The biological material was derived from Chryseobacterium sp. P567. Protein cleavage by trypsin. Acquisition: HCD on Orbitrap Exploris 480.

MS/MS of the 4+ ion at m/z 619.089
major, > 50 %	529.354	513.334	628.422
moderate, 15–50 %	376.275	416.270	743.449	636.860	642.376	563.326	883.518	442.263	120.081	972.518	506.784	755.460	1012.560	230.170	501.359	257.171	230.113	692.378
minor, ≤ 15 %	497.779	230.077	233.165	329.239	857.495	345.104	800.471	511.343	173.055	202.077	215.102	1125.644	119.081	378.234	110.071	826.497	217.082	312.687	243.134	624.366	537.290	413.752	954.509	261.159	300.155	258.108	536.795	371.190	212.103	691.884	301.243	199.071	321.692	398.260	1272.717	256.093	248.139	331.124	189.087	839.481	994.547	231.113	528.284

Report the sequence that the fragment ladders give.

The precursor at m/z 619.089 with charge 4+ has a neutral mass of 2472.327 Da.

Beginning at water plus a proton (19.018), read the y ions from the C-terminus:
y1 376.275: +357.257 = K(+229.16)
y2 513.334: +137.059 = H
y3 642.376: +129.042 = E
y4 755.460: +113.084 = L/I
y5 826.497: +71.037 = A
y6 883.518: +57.021 = G
y7 1012.560: +129.042 = E
y8 1125.644: +113.084 = L/I
y9 1272.717: +147.073 = F
Remainder from the last y ion to MH+: 1200.62 = a gap, left open

Reading from the N-terminal end, the b series starts at a proton (1.007):
b1 329.239: +328.232 = V with the terminal +229.16
b2 416.270: +87.031 = S
b3 529.354: +113.084 = L/I
b4 628.422: +99.068 = V
b5 743.449: +115.027 = D
b6 800.471: +57.022 = G
b7 857.495: +57.024 = G
b8 972.518: +115.023 = D

Across the two ladders, b 972.518 to the complement of y 1272.717: 229.11 = maybe Q + T; order not shown

Combined: [TMT6plex]-VSLVDGGD<gap 229.11>FLEGALEHK[TMT6plex]. These steps give only the mass of each gap. Mass does not tell L from I, so L stands for either.

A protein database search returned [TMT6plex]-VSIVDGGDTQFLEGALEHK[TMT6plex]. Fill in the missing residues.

- TQ: calculated 229.106, observed 229.11
Total: 2472.327 Da calculated, 2472.327 Da from the precursor.

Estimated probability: 99%
What each peak is: 110.071 = immonium H; 120.081 = immonium F; 173.055 = int. DG; 189.087 = int. DT-CO; 199.071 = int. DT-H2O; 212.103 = int. TQ-H2O; 215.102 = int. VD; 217.082 = int. DT; 230.077 = int. DGG; 230.113 = int. TQ; 230.170 = tag ion; 233.165 = int. FL-CO; 243.134 = int. LE; 257.171 = y2++; 258.108 = int. EGA; 261.159 = int. FL; 300.155 = int. LEG; 301.243 = a1; 312.687 = y3-H2O++; 321.692 = y3++; 329.239 = b1; 331.124 = int. GGDT; 345.104 = int. DGGD; 371.190 = int. LEGA; 376.275 = y1; 378.234 = y4++; 398.260 = b2-H2O; 413.752 = y5++; 416.270 = b2; 442.263 = y6++; 497.779 = y7-H2O++; 501.359 = a3; 506.784 = y7++; 511.343 = b3-H2O; 513.334 = y2; 529.354 = b3; 563.326 = y8++; 624.366 = y3-H2O; 628.422 = b4; 636.860 = y9++; 642.376 = y3; 691.884 = y10-H2O++; 692.378 = y10-NH3++; 743.449 = b5; 755.460 = y4; 800.471 = b6; 826.497 = y5; 839.481 = b7-H2O; 857.495 = b7; 883.518 = y6; 954.509 = b8-H2O; 972.518 = b8; 994.547 = y7-H2O; 1012.560 = y7; 1125.644 = y8; 1272.717 = y9